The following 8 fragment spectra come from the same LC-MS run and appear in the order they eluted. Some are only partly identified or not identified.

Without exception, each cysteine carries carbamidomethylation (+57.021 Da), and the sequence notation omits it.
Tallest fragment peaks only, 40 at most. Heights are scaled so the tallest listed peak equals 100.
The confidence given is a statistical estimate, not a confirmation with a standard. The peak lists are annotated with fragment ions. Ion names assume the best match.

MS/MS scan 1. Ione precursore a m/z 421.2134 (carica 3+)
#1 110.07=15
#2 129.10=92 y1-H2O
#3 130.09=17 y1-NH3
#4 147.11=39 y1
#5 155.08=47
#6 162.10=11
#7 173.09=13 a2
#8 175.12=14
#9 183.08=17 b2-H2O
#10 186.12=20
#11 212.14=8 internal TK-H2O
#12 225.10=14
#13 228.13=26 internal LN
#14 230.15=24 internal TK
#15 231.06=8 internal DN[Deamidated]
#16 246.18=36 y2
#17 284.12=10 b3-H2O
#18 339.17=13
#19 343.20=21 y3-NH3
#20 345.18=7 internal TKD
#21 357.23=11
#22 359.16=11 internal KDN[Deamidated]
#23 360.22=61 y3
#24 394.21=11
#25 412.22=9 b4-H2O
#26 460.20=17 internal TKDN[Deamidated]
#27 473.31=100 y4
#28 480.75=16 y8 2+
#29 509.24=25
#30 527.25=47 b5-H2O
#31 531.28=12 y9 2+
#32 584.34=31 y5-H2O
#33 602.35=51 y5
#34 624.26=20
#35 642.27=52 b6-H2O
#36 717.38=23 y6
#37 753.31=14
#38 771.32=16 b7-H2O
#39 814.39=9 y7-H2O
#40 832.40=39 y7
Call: EATKDN[Deamidated]ELNVK, probability 99%
Mass error: -1.1 ppm

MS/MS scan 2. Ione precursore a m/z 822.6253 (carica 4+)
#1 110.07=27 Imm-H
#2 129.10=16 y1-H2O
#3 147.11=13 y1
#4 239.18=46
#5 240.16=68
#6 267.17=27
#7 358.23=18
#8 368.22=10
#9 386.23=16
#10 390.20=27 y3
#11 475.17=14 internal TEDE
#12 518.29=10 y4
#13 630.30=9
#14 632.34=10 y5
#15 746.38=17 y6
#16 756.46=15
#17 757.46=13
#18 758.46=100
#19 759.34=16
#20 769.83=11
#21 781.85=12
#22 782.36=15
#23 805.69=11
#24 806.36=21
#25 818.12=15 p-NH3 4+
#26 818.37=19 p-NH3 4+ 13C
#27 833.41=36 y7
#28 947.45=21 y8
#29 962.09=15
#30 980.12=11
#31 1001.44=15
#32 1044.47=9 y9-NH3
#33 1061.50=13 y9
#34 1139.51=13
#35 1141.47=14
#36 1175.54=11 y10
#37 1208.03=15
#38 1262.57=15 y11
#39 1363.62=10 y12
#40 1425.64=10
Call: GEKTEDEIHEDTAHLM[Oxidation]ATSNNNSNNKNEK via the M+1 peak, probability 90%

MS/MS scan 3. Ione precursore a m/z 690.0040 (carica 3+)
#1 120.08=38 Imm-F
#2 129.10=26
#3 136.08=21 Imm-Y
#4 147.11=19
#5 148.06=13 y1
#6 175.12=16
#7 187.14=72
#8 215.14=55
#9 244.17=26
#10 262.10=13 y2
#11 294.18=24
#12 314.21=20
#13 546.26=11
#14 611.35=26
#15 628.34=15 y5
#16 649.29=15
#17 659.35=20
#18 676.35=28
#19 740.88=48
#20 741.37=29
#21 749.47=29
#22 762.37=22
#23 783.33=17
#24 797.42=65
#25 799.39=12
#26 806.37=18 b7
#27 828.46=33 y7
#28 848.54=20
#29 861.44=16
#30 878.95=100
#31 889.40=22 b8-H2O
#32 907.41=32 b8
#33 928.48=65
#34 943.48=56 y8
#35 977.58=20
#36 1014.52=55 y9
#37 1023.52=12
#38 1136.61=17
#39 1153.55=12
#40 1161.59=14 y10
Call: KPDYSSQTFADSLRPINE, probability 90%
Mass error: -0.4 ppm

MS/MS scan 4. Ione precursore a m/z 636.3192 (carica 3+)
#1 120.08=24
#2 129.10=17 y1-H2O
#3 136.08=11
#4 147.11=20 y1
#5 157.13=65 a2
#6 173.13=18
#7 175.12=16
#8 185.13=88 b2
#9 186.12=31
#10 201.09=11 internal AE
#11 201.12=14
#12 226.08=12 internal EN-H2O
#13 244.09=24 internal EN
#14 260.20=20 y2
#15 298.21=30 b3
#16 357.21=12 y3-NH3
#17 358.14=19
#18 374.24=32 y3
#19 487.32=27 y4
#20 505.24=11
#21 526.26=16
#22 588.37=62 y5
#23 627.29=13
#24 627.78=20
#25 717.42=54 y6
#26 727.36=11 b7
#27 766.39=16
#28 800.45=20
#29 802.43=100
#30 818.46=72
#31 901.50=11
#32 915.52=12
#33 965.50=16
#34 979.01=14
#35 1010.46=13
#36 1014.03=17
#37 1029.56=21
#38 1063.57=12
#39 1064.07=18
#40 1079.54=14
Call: LALAENDTNMNETLNLK via the M+3 peak, probability 45%; else LALAENDTN[Deamidated]MNETLNLK via the M+2 peak, probability 25%; else LALAENDTNMN[Deamidated]ETLNLK via the M+2 peak, probability 20%
The 1 Da shift has two readings: isotope or deamidation.

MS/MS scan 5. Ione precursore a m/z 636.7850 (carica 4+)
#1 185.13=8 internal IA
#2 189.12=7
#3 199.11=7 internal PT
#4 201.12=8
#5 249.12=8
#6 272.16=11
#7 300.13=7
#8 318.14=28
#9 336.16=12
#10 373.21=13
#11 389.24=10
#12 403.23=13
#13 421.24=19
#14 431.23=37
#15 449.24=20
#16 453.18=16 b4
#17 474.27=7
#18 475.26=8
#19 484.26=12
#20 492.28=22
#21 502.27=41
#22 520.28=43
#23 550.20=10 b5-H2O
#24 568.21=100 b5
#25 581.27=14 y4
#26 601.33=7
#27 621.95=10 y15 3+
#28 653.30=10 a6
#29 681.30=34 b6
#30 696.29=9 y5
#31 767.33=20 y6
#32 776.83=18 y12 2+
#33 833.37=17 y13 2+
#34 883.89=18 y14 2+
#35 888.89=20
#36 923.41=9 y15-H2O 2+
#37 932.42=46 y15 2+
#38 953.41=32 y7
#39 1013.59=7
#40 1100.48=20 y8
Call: HSNNDIPTIADEHFWADNYER, probability 99%
Mass error: +0.3 ppm

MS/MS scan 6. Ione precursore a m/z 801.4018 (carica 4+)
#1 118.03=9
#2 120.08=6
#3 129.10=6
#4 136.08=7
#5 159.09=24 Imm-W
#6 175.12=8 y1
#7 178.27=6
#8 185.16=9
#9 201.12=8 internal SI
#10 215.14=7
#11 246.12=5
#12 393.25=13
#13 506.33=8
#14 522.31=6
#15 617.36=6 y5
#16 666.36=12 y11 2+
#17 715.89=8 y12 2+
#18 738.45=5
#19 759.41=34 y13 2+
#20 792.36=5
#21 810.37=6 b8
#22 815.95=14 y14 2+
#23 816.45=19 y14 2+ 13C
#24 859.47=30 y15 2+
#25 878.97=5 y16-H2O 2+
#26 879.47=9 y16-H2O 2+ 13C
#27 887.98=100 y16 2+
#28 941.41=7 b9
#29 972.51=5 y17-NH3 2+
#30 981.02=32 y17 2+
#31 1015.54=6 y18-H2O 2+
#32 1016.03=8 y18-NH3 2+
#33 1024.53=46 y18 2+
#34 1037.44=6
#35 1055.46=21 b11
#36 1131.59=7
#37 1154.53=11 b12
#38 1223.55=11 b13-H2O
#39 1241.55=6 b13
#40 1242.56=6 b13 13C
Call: ESIAHSQGMGGVSWGSISVGSWLRDEIISR via the M+1 peak, probability 90%

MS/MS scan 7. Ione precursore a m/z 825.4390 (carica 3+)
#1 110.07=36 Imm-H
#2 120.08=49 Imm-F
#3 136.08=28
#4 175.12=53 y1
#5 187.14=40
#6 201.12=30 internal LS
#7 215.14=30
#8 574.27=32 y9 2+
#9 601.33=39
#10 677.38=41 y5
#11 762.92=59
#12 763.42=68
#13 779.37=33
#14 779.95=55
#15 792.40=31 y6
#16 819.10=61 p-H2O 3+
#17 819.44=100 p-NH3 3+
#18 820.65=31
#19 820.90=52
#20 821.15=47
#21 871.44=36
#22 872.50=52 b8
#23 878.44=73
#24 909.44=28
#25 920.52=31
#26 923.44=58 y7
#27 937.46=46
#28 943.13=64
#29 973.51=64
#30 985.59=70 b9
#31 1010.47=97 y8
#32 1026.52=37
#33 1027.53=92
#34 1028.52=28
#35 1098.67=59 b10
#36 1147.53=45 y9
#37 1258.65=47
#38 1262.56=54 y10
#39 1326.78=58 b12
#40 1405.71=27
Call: RPFLSTVALLIDHSMDQNFLR via the M+1 peak, probability 99%

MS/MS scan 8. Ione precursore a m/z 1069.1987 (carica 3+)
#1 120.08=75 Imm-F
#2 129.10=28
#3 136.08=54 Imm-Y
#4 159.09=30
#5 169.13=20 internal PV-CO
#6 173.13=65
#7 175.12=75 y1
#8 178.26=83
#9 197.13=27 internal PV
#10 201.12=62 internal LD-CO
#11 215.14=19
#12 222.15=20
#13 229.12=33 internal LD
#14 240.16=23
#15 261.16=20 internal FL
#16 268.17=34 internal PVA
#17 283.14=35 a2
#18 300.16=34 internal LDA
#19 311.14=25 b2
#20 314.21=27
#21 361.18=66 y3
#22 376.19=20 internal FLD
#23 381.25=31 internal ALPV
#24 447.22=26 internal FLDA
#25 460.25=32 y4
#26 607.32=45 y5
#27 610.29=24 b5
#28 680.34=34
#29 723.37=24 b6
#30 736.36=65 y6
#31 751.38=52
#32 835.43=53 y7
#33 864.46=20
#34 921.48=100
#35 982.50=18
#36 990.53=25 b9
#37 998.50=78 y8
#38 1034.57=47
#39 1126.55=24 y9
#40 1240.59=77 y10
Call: YFLDALPVALLGMNADLM[Oxidation]NQYVEFVADR via the M+1 peak, probability 60%; else YFLDALPVALLGM[Oxidation]NADLMNQYVEFVADR via the M+1 peak, probability 25%
These differ only in where the modification sits.

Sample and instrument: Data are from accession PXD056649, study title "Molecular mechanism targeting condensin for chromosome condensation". Species: Saccharomyces cerevisiae. The sample: material: recombinant full-length Sgo1 with condensin holo-complex; treatment: BS3 crosslinking; extract: gel band, GluC then trypsin digest. The digest was prepared with trypsin. Acquisition was done on Orbitrap Fusion Lumos.